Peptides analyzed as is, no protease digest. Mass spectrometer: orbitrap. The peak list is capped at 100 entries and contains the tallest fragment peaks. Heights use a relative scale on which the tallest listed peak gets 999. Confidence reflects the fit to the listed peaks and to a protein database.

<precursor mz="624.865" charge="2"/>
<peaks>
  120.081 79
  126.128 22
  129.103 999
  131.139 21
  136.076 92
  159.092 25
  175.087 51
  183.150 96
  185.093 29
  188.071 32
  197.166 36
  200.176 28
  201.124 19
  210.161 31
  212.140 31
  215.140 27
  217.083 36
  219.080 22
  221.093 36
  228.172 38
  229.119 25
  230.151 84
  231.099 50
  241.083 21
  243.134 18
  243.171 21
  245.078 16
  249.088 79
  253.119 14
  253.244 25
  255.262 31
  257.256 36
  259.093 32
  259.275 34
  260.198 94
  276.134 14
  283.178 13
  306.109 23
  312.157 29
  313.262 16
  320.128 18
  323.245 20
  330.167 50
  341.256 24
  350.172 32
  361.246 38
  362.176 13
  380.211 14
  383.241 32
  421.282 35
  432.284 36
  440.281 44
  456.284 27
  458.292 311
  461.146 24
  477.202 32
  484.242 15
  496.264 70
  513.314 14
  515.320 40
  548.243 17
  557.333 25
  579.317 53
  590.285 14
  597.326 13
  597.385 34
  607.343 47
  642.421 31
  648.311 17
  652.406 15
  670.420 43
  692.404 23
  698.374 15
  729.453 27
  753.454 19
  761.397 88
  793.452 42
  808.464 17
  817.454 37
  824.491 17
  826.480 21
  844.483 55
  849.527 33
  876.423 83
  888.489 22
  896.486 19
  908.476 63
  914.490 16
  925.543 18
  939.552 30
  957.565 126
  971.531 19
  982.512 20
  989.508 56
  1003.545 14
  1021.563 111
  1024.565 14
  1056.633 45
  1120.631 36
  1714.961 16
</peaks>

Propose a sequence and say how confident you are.
KVLDTIM[+15.9949]ATKL
Est. probability: 0.99

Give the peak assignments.
200.176 a2, 210.161 b2-H2O, 228.172 b2, 243.171 y2-NH3, 260.198 y2, 313.262 a3, 323.245 b3-H2O, 341.256 b3, 361.246 y3, 432.284 y4, 456.284 b4, 515.320 y5-CH4SO, 557.333 b5, 579.317 y5, 642.421 a6, 652.406 b6-H2O, 670.420 b6, 692.404 y6, 729.453 y7-CH4SO, 753.454 b7-CH4SO, 793.452 y7, 817.454 b7, 824.491 b8-CH4SO, 844.483 y8-CH4SO, 888.489 b8, 908.476 y8, 925.543 b9-CH4SO, 957.565 y9-CH4SO, 971.531 b9-H2O, 1003.545 y9-H2O, 1021.563 y9, 1056.633 y10-CH4SO, 1120.631 y10

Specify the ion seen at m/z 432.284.
The ion at m/z 432.284 is y4, corresponding to the last 4 residues (ATKL), charge 1+.

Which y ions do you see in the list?
y2, y3, y4, y5, y6, y7, y8, y9 and y10.

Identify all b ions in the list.
b2, b3, b4, b5, b6, b7 and b8.

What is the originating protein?
Protein mono-ADP-ribosyltransferase PARP14 (PARP14, Q460N5), residues 278 to 288.